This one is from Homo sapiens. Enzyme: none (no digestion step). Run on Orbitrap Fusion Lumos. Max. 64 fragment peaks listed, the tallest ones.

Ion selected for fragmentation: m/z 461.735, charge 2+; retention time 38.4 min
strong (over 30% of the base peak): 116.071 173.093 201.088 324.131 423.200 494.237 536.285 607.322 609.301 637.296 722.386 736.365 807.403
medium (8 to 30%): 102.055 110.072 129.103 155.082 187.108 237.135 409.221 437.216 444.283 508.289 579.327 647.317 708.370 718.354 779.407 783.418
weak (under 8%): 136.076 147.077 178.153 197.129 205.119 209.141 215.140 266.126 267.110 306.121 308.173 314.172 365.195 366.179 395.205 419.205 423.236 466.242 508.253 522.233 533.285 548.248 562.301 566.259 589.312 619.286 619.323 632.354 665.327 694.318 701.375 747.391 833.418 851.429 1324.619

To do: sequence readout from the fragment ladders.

Neutral mass 921.455 Da (precursor m/z 461.735, 2+).

Beginning at water plus a proton (19.018), read the y ions from the C-terminus:
y1 116.071: +97.053 = P
y2 187.108: +71.037 = A
y4 423.236: +236.128 = a gap that may be H + V (this step gives no order)
y 609.301: +186.065 = a gap that may be W, or A + D, or E + G (this step gives no order)
y 722.386: +113.085 = L/I
y 851.429: +129.043 = E
Subtract the last y ion from the whole peptide (MH+): 71.03 = A

b-ion ladder, read starting at the N-terminus, from a single proton (1.007):
b2 201.088: +200.081 = a gap that may be A + E, or C + P (this step gives no order)
b3 314.172: +113.084 = L/I
b 637.296: +323.124 = a gap that may be H + W (this step gives no order)
b 736.365: +99.069 = V
b 807.403: +71.038 = A
Spacing between the final b ion and MH+ minus water: 97.05 = P

The complement of y 423.236 lies 137.06 from b 637.296: H

These singly charged ions give only part of the sequence: AEL[186.065 Da]HVAP. Each L may be isoleucine.

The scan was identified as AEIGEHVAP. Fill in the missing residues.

186.065: GE, 186.064 by calculation
The peptide's calculated mass is 921.456 Da.

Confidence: confident, 99%
Fragment matches:
m/z 116.071: y1
m/z 187.108: y2
m/z 423.236: y4
m/z 609.301: y6
m/z 722.386: y7
m/z 851.429: y8
m/z 201.088: b2
m/z 314.172: b3
m/z 637.296: b6
m/z 736.365: b7
m/z 807.403: b8
m/z 833.418: y8-H2O
m/z 619.286: b6-H2O
m/z 718.354: b7-H2O
m/z 173.093: a2
m/z 708.370: a7
m/z 779.407: a8
m/z 209.141: internal HV-CO
m/z 237.135: internal HV
m/z 267.110: internal EH
m/z 306.121: internal GEH-H2O
m/z 308.173: internal HVA
m/z 324.131: internal GEH
m/z 366.179: internal EHV
m/z 423.200: internal GEHV
m/z 437.216: internal IGEH
m/z 102.055: immonium E
m/z 110.072: immonium H